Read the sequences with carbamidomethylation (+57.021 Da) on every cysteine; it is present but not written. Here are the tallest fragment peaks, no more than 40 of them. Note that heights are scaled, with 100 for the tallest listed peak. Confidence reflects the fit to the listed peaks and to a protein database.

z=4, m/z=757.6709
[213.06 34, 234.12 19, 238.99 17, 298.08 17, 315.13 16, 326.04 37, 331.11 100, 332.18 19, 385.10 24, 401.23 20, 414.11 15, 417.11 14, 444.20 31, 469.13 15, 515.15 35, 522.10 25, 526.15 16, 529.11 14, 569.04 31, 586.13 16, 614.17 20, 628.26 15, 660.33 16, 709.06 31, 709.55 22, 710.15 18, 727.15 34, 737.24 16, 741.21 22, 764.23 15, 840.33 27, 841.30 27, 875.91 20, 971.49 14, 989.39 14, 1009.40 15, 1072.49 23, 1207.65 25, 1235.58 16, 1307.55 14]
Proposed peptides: {"VDDANVIIPDILASN(deam)GVIHVIDSVIIPSK": 0.65}
Precursor neutral mass: 3026.654 Da
Identified fragments: 331.11 y3, 515.15 b5, 727.15 b7, 444.20 y4, 840.33 b8, 1207.65 y11, 875.91 y17²⁺, 401.23 b4, 614.17 b6, 234.12 y2, 971.49 y9

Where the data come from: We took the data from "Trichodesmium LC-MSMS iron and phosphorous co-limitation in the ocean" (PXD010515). Source species: Trichodesmium erythraeum IMS101. Conditions of this sample: strain: IMS101. Proteins were proteolysed with trypsin. The mass spectrometer was Orbitrap Fusion. MS2 resolution: low (0.5 m/z tolerance).